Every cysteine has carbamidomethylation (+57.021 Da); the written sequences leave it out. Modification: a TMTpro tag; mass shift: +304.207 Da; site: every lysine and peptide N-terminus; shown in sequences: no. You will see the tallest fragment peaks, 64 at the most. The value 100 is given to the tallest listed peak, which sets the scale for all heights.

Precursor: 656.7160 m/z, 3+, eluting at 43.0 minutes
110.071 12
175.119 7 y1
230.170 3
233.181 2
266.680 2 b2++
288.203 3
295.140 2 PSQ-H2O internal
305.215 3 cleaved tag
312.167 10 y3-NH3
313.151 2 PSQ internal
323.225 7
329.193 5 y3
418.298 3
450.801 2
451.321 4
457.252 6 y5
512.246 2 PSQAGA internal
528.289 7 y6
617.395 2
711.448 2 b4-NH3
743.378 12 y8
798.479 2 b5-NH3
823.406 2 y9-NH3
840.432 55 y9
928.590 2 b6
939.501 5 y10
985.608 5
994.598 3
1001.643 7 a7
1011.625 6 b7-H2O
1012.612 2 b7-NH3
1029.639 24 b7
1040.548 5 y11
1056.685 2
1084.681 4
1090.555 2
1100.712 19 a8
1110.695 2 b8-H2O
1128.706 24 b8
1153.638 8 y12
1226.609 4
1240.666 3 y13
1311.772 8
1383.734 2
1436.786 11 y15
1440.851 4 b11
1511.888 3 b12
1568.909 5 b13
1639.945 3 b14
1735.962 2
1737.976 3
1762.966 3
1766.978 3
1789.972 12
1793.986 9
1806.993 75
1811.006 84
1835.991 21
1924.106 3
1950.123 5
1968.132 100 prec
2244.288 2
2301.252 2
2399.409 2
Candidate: ARPVSLTVPSQAGAPGR
Confidence in the match: 0.99
Runners-up: n/a
Chemical formula: C79[13C]7H147N25[15N]2O25
Calculated monoisotopic mass: 1967.1237 Da
Precursor error: +1.3 ppm
Share of listed intensity explained: 55%
Bond coverage: 12 of 16
Protein match: Voltage-dependent L-type calcium channel subunit alpha-1C (Cacna1c, P22002)
Position in protein: 2041-2057
Order taken from the database: A1-R2, P3-V4, S10-Q11, P15-G16

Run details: Species of origin: Rattus norvegicus. Sample details: material: hippocampus; time: aged (70 weeks old at start); tmt mix: ethanol gavage and water gavage rats; fraction: 8. Digestion of the proteins employed trypsin. MS/MS acquired on Q Exactive HF.